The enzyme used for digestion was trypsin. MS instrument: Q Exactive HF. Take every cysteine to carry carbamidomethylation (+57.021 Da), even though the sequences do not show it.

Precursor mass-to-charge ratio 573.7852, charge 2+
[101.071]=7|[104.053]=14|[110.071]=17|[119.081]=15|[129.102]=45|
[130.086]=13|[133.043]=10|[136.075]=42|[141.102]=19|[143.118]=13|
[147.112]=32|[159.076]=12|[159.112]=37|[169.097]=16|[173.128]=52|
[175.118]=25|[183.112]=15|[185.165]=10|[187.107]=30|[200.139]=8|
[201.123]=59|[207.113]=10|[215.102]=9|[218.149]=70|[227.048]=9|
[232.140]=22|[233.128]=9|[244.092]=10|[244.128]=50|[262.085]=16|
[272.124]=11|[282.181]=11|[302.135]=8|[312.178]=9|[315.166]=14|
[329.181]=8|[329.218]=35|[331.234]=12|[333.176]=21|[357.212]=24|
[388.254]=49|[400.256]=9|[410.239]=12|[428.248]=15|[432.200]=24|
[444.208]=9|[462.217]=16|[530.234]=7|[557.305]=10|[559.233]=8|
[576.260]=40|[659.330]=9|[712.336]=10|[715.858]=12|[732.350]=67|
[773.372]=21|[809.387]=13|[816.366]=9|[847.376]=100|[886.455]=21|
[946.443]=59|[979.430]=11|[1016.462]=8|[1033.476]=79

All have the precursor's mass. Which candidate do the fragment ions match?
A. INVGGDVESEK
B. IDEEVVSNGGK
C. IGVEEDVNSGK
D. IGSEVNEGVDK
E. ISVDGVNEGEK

E fits best. The b and y ions that match come to 2 for A, 2 for B, 2 for C, 2 for D and 9 for E.

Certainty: 99%
Fragment ions:
ion	m/z
y1-H2O	129.102
y1-NH3	130.086
y1	147.112
internal SV-CO	159.112
internal SV-H2O	169.097
a2	173.128
b2-H2O	183.112
internal SV	187.107
b2	201.123
internal VD	215.102
internal NE	244.092
internal VDG	272.124
b3-H2O	282.181
internal SVD	302.135
y3-H2O	315.166
y3	333.176
y4-H2O	444.208
y4	462.217
y5-NH3	559.233
y5	576.260
y7	732.350
y8	847.376
y9	946.443
y10	1033.476